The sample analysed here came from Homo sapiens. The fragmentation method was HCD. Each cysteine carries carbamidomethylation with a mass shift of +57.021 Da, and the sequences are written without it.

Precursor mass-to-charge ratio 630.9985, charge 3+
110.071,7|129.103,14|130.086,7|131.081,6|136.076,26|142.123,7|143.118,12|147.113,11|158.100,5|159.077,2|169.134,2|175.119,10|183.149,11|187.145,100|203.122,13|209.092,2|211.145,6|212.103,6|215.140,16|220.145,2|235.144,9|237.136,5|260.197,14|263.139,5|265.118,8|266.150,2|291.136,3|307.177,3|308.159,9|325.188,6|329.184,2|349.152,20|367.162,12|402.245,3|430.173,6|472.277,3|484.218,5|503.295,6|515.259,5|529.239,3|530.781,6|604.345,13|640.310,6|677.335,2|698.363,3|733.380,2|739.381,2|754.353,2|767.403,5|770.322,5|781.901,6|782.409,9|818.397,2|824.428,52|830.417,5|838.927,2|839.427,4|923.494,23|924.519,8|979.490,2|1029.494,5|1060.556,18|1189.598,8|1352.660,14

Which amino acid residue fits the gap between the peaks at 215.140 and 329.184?
Spacing 114.044 -> asparagine (N), residue mass 114.043.

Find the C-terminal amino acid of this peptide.
R, that is, arginine.

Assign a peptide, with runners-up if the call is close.
TINPIYEHVGYTTLNR, confident

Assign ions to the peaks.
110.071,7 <imm. H>|129.103,14 <?>|130.086,7 <?>|131.081,6 <?>|136.076,26 <imm. Y>|142.123,7 <?>|143.118,12 <?>|147.113,11 <?>|158.100,5 <?>|159.077,2 <?>|169.134,2 <?>|175.119,10 <y1>|183.149,11 <internal-PI-28>|187.145,100 <a2>|203.122,13 <?>|209.092,2 <?>|211.145,6 <internal-PI>|212.103,6 <internal-NP>|215.140,16 <b2>|220.145,2 <?>|235.144,9 <?>|237.136,5 <internal-HV>|260.197,14 <?>|263.139,5 <?>|265.118,8 <internal-YT>|266.150,2 <?>|291.136,3 <?>|307.177,3 <?>|308.159,9 <?>|325.188,6 <internal-INP>|329.184,2 <b3>|349.152,20 <?>|367.162,12 <?>|402.245,3 <y3>|430.173,6 <internal-YEH>|472.277,3 <?>|484.218,5 <?>|503.295,6 <y4>|515.259,5 <?>|529.239,3 <internal-YEHV>|530.781,6 <y9(2+)>|604.345,13 <y5>|640.310,6 <internal-PIYEH>|677.335,2 <?>|698.363,3 <?>|733.380,2 <y12(2+)>|739.381,2 <internal-PIYEHV>|754.353,2 <?>|767.403,5 <y6>|770.322,5 <?>|781.901,6 <y13(2+)>|782.409,9 <y13(2+)+i>|818.397,2 <?>|824.428,52 <y7>|830.417,5 <y14-17(2+)>|838.927,2 <y14(2+)>|839.427,4 <?>|923.494,23 <y8>|924.519,8 <?>|979.490,2 <?>|1029.494,5 <?>|1060.556,18 <y9>|1189.598,8 <y10>|1352.660,14 <y11>

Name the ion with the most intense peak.
m/z 187.145 is a2: the first 2 residues (TI), charge 1+, minus CO.